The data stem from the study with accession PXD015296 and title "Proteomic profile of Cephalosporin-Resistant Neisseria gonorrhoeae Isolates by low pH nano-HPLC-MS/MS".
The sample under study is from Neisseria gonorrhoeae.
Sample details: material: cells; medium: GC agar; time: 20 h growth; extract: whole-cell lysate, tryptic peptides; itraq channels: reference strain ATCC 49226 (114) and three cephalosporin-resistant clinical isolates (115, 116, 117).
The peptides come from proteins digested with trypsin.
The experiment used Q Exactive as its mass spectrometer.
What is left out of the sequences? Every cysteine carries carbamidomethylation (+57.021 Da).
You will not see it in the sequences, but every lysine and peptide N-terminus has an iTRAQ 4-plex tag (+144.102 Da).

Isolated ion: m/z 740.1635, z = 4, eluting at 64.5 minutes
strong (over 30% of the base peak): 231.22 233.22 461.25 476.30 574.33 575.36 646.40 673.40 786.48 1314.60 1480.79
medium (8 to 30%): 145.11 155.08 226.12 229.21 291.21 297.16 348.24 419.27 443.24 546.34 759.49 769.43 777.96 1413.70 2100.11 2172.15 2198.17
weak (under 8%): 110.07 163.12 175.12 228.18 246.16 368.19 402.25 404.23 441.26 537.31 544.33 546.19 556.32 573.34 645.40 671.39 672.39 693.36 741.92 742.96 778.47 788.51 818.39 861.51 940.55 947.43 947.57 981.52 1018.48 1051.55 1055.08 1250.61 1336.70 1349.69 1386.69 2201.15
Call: TASGIVLPGAAAEKPDM[Oxidation]GEVIAVGAGK (confidence 0.99)
Calculated mass: 2956.6269 Da | Share of listed intensity explained: 64% | Cleavages seen: 15 of 26 | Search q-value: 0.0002 | From protein: Co-chaperonin GroES (groES, P77913) | Position in protein: 21-47
Peak assignments:
291.21,y1
348.24,y2
419.27,y3
476.30,y4
575.36,y5
646.40,y6
759.49,y7
2172.15,y20
246.16,b1
404.23,b3
461.25,b4
574.33,b5
673.40,b6
786.48,b7
777.96,b14++
2100.11,b19
402.25,y3-NH3
443.24,b4-H2O
556.32,b5-H2O
546.34,a5
645.40,a6
155.08,PG internal
226.12,PGA internal
297.16,PGAA internal
368.19,PGAAA internal
546.19,PDM[Oxidation]GE internal
145.11,whole tag